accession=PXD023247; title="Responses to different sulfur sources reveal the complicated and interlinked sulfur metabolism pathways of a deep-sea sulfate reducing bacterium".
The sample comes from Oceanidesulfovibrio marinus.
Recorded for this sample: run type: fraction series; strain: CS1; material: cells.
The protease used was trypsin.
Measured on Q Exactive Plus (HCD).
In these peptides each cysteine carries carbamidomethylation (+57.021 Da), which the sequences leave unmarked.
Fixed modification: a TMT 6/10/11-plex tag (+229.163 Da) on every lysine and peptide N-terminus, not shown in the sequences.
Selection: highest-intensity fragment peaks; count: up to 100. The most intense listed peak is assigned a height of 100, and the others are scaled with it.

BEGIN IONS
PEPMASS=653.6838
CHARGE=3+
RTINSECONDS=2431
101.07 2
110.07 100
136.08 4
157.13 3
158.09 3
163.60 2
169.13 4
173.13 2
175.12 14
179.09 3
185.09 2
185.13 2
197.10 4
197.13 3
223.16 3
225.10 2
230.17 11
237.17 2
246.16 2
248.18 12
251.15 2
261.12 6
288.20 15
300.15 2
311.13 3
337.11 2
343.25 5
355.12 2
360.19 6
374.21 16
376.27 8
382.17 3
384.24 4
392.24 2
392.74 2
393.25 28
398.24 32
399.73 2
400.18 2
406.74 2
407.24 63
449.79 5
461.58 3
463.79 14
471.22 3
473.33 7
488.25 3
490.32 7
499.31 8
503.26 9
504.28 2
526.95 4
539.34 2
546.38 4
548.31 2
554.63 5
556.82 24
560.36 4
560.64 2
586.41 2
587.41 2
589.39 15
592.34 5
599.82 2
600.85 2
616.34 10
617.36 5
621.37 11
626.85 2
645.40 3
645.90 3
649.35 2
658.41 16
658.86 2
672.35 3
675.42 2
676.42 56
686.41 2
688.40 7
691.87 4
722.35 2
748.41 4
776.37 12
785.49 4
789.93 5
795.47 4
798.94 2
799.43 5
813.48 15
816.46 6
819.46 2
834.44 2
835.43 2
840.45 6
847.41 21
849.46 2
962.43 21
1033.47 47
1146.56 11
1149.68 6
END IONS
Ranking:
* LFVSHIADACLEGAAR [0.99]
Elemental formula: C83[13C]4H140N23[15N]O25S
Calculated monoisotopic mass: 1958.0247 Da
Precursor error: +2.5 ppm
Protein's organism: Oceanidesulfovibrio marinus
Precursor neutral mass: 1958.030 Da
Identified fragments: 110.07 is imm(H); 157.13 is int. IA-CO; 158.09 is y1-NH3; 175.12 is y1; 185.13 is int. IA; 197.10 is int. SH-CO; 223.16 is int. HI-CO; 225.10 is int. SH; 230.17 is tag ion; 246.16 is y2; 251.15 is int. HI; 300.15 is int. IAD; 343.25 is b1; 374.21 is y4; 398.24 is b5-H2O++; 407.24 is b5++; 463.79 is b6++; 490.32 is b2; 499.31 is b7++; 503.26 is y5; 556.82 is b8++; 589.39 is b3; 592.34 is b9++; 616.34 is y6; 658.41 is b4-H2O; 672.35 is b10++; 676.42 is b4; 776.37 is y7; 785.49 is a5; 795.47 is b5-H2O; 813.48 is b5; 847.41 is y8; 962.43 is y9; 1033.47 is y10; 1146.56 is y11